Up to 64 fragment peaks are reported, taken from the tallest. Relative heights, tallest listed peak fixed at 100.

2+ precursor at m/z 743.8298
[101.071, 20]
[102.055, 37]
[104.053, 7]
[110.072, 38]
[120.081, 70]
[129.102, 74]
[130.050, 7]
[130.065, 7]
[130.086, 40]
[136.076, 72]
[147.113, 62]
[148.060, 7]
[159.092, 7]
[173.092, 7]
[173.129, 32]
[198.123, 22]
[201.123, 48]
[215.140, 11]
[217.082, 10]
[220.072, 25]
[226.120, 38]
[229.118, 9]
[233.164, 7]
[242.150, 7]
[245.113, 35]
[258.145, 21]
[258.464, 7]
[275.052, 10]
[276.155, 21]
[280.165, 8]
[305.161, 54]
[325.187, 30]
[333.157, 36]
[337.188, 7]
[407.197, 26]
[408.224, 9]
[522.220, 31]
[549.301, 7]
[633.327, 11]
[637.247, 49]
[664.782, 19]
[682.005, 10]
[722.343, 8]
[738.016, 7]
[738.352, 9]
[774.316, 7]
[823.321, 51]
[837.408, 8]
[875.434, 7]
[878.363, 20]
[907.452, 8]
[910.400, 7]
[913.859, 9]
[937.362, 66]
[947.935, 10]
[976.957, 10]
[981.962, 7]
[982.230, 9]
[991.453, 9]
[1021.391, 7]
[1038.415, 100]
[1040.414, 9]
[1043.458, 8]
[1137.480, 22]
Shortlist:
- (ac)-HGIVTNWDDMEK: 0.90
Mods: acetylation on the N-terminus | Monoisotopic mass: 1485.6558 Da | Precursor error: -7.2 ppm | Explained intensity: 45% | Residues whose order the peaks leave open: H1-I3
Peak assignments:
102.055 → imm E
104.053 → imm M
110.072 → imm H
129.102 → y1-H2O
130.086 → y1-NH3
147.113 → y1
159.092 → imm W
258.145 → y2-H2O
276.155 → y2
407.197 → y3
522.220 → y4
637.247 → y5
823.321 → y6
937.362 → y7
1021.391 → y8-NH3
1038.415 → y8
1137.480 → y9

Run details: Sample organism: Homo sapiens. The fragments were produced by HCD.